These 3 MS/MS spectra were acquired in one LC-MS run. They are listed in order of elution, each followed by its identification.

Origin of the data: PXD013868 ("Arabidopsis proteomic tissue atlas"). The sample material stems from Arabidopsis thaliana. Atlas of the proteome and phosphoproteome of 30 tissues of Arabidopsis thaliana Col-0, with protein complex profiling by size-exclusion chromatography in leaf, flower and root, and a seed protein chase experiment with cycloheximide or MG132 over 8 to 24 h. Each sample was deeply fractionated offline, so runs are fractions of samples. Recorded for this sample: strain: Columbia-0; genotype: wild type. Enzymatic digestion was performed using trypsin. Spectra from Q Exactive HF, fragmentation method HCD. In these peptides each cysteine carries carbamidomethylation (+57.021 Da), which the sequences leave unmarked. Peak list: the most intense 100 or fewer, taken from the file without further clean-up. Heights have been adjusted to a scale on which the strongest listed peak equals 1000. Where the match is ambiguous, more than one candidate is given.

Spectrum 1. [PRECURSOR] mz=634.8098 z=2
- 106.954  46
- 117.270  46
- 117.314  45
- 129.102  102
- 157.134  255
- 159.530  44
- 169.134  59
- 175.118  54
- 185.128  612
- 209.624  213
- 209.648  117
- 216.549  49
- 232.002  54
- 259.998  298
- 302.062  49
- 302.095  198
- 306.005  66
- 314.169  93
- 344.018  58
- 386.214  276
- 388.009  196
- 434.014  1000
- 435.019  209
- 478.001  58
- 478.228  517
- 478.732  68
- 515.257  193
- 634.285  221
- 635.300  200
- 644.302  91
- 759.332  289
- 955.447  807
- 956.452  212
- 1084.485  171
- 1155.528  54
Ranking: {"IAEPVDEEPNR": "confident, 99%"}
PTMs: none
Molecular formula: C53H85N15O21
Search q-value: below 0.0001
Fragment ions: 157.134 = a2; 175.118 = y1; 185.128 = b2; 314.169 = b3; 386.214 = y3; 478.228 = y8^2; 478.732 = y8^2 M+1; 515.257 = y4; 644.302 = y5; 759.332 = y6; 955.447 = y8; 956.452 = y8 M+1; 1084.485 = y9; 1155.528 = y10

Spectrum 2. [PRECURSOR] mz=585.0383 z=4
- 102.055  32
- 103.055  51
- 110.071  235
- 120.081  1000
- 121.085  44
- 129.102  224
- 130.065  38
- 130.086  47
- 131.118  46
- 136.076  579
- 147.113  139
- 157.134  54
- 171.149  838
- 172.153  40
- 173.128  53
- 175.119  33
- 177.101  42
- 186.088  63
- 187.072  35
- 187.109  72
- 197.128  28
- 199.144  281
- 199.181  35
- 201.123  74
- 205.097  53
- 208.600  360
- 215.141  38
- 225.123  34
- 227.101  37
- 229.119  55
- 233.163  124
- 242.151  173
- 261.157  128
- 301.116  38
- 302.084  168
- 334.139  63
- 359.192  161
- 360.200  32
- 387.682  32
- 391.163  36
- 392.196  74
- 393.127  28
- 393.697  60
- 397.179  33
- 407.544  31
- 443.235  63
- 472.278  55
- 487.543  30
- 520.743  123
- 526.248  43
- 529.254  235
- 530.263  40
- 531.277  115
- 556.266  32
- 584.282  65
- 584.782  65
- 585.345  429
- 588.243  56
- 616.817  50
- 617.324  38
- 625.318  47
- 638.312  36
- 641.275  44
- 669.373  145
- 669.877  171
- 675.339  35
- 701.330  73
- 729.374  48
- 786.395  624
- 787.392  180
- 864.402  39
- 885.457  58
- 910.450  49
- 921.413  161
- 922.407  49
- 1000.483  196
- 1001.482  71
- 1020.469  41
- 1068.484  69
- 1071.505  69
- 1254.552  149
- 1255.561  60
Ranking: {"VVFTDHSLYGFADVGSIHMNK": "confident, 99%"}
PTMs: none
Molecular formula: C106H157N27O31S
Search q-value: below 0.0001
Fragment ions: 110.071 = imm. H; 120.081 = imm. F; 121.085 = imm. F M+1; 129.102 = y1-18; 130.086 = y1-17; 136.076 = imm. Y; 147.113 = y1; 171.149 = a2; 172.153 = a2 M+1; 173.128 = SL-28 internal; 177.101 = GF-28 internal; 187.072 = AD internal; 199.144 = b2; 201.123 = SL internal; 205.097 = GF internal; 261.157 = y2; 334.139 = FAD internal; 391.163 = GFAD internal; 392.196 = y3; 393.697 = b7^2; 443.235 = y8^2; 529.254 = y4; 625.318 = y5-17; 638.312 = y12^2; 729.374 = y6; 786.395 = y7; 787.392 = y7 M+1; 885.457 = y8; 1000.483 = y9; 1001.482 = y9 M+1

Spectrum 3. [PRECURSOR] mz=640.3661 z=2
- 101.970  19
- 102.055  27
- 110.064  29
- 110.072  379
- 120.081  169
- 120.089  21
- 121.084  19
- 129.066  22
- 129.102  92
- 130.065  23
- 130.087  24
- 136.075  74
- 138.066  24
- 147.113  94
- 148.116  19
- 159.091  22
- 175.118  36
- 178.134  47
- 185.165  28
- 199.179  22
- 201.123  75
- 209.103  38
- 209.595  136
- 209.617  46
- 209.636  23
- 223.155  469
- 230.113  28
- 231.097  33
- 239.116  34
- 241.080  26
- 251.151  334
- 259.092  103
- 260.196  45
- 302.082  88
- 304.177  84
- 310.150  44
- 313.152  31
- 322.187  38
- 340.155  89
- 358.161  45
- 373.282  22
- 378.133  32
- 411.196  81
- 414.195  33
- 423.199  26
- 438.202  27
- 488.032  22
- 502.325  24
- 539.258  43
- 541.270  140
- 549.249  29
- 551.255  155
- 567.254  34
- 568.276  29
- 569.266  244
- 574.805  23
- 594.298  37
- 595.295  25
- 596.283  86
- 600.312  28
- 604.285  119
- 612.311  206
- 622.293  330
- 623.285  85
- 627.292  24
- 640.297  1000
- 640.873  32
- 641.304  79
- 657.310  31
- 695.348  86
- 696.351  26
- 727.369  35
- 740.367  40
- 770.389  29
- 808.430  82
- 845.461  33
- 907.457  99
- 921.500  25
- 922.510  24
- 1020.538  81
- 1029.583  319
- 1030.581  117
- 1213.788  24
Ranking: {"HIALDLDELLK": "confident, 99%"}
PTMs: none
Molecular formula: C58H98N14O18
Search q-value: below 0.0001
Fragment ions: 102.055 = imm. E; 110.072 = imm. H; 129.102 = y1-18; 130.087 = y1-17; 147.113 = y1; 148.116 = y1 M+1; 223.155 = a2; 251.151 = b2; 260.196 = y2; 304.177 = b3-18; 322.187 = b3; 358.161 = LDE internal; 373.282 = y3; 502.325 = y4; 845.461 = y7; 907.457 = b8; 1020.538 = b9; 1029.583 = y9; 1030.581 = y9 M+1